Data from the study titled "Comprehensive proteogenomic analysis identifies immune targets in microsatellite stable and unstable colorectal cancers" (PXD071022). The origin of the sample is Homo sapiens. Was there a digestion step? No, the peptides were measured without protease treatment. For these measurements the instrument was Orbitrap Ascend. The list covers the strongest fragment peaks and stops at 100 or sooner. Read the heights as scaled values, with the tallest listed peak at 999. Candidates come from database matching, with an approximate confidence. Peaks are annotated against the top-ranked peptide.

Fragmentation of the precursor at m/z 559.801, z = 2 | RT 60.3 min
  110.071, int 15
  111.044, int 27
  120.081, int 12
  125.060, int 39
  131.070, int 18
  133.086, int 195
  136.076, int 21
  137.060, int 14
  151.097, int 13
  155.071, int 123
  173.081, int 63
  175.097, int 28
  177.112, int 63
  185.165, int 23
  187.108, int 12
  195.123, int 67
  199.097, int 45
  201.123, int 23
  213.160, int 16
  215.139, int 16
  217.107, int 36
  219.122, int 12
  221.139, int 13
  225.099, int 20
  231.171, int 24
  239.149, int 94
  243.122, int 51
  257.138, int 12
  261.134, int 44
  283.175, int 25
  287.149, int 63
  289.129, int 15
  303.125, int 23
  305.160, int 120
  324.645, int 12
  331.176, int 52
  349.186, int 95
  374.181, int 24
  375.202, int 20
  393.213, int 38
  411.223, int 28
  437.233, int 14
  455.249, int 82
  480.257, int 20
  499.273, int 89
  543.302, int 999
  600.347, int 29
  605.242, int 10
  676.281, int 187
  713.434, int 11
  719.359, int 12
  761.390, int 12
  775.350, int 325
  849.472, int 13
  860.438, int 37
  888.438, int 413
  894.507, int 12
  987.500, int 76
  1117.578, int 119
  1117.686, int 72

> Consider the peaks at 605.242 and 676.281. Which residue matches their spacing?
The spacing comes out at 71.039. That corresponds to alanine (A), residue mass 71.037.

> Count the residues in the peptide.
10 residues.

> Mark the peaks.
231.17 = y_2, 894.51 = y_8, 225.10 = b_2, 605.24 = b_5, 303.13 = b_5 2+, 676.28 = b_6, 775.35 = b_7, 888.44 = b_8, 987.50 = b_9, 213.16 = y_2-H2O, 860.44 = a_8, 110.07 = imm H

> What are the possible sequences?
SHDQHAVLVL
Match probability: 0.99
Other possibilities: -

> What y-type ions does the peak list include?
y2 and y8.

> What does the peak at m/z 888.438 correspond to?
mz=888.438; ion=b_8; description=the first 8 residues (SHDQHAVL), charge 1+

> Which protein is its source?
E3 ubiquitin-protein ligase HUWE1 (HUWE1, Q7Z6Z7), residues 3870 to 3879.